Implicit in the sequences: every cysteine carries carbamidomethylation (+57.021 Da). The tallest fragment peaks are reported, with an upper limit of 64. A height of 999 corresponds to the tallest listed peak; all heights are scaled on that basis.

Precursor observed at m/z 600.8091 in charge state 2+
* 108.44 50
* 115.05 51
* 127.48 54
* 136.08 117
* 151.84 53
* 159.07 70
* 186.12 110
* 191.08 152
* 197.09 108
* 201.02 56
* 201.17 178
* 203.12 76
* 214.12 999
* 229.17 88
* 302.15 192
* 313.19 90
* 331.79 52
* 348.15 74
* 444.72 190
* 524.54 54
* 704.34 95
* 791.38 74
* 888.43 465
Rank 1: VNVPSN[Deamidated]EELAK
Certainty: more likely than not
Fragment matches: 186.12 (a2) | 197.09 (b2-NH3) | 214.12 (b2) | 313.19 (b3) | 444.72 (y8 2+) | 704.34 (y6) | 791.38 (y7) | 888.43 (y8)

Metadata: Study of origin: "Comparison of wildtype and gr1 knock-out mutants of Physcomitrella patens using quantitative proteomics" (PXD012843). Sample from Physcomitrium patens. Experimental condition: material: protonema; treatment: low light; mixed genotypes: wild type background (plastid roGFP2 sensor line) and gr1 knockout. Protein cleavage by trypsin. Instrument used: Q Exactive. Fragmentation used: HCD.